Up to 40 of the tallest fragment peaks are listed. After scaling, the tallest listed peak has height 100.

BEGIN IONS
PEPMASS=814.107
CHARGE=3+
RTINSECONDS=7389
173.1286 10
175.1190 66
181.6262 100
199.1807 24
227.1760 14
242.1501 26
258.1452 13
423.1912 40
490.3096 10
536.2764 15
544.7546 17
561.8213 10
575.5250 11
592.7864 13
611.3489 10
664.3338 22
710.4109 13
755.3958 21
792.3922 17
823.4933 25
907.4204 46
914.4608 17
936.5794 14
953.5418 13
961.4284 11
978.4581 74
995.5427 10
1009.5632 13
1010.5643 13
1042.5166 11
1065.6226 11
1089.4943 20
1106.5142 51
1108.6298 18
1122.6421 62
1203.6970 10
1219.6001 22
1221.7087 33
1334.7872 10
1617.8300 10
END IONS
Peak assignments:
423.1912,y_3
536.2764,y_4
664.3338,y_5
792.3922,y_6
907.4204,y_7
978.4581,y_8
1106.5142,y_9
1219.6001,y_10
1617.8300,y_14
227.1760,b_2
823.4933,b_8
936.5794,b_9
1065.6226,b_10
1122.6421,b_11
1221.7087,b_12
1334.7872,b_13
258.1452,y_2-H2O
961.4284,y_8-NH3
1042.5166,y_9-CH4SO
1089.4943,y_9-NH3
544.7546,y_9-H2O++
914.4608,y_16-H2O++
1203.6970,b_12-H2O
199.1807,a_2
242.1501,internal LQ
Ranking: {"ILGPLTEVLEGVLQADQQLM(ox)EK": 0.99}
Elemental formula: C107H182N26O36S
Theoretical neutral mass: 2439.2931 Da
Intensity explained: 65%
Bond coverage: 13 of 21
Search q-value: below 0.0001
Neutral mass: 2439.299 Da
Residues whose order the peaks leave open: G3-V8, M20-K22

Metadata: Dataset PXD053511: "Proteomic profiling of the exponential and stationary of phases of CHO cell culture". The sample under study is from Cricetulus griseus. Sample conditions: strain: CHO-K1GS (non-antibody producing); material: cell pellet; medium: CD FortiCHO with 4 mM L-glutamine; treatment: cycloheximide before harvest; dose: 100 µg/ml for 5 min; time: 96 h (exponential phase). Digestion protease: trypsin. The instrument in this experiment was Orbitrap Eclipse; ions were fragmented by HCD.